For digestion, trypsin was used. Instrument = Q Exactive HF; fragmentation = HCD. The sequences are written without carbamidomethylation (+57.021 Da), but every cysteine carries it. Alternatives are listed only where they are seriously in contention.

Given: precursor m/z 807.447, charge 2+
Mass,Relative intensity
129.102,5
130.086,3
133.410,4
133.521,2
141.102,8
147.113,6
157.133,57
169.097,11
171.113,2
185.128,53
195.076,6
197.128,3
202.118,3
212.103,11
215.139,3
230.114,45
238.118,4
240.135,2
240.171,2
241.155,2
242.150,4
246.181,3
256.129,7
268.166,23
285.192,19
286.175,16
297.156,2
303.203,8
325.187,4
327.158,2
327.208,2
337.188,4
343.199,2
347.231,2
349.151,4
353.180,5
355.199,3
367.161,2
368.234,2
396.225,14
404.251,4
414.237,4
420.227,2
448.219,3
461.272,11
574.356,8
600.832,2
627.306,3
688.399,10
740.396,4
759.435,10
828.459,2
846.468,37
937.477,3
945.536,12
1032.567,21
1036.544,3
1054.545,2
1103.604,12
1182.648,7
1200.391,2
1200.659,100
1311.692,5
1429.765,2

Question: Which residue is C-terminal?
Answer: K, lysine.

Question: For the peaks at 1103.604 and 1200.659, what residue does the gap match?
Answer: The separation is 97.055, consistent with proline (P) at residue mass 97.053.

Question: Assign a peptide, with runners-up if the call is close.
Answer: ALTQPASVSANLGGTVK
Estimated probability: 99%

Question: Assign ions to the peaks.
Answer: 1200.659 = y13, 157.133 = a2, 185.128 = b2, 230.114 = TQ internal, 846.468 = y9, 268.166 = b3-H2O, 1032.567 = y11, 286.175 = b3, 396.225 = b4-H2O, 1103.604 = y12, 945.536 = y10, 212.103 = TQ-H2O internal, 461.272 = y5, 169.097 = PA internal, 759.435 = y8, 688.399 = y7, 574.356 = y6, 141.102 = PA-CO internal, 256.129 = PAS internal, 1182.648 = y13-H2O, 147.113 = y1, 1311.692 = y14-NH3, 129.102 = y1-H2O, 404.251 = y4, 325.187 = LTQ-H2O internal, 414.237 = b4, 238.118 = PAS-H2O internal, 197.128 = LT-H2O internal, 215.139 = LT internal, 130.086 = y1-NH3, 246.181 = y2, 202.118 = TQ-CO internal, 355.199 = PASV internal, 343.199 = LTQ internal, 600.832 = y13(2+), 828.459 = y9-H2O, 297.156 = QPA internal, 347.231 = y3, 1429.765 = y15, 171.113 = LG internal

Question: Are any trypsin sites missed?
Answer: No missed cleavages.

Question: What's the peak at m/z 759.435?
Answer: m/z 759.435 is due to y8, that is, the last 8 residues (ANLGGTVK), charge 1+.

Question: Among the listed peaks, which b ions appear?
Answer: b2, b3 and b4.

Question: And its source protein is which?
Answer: Ig-like domain-containing protein (A0A8V1A3B5), residues 46 to 62 (other genes whose proteins hold it: 1).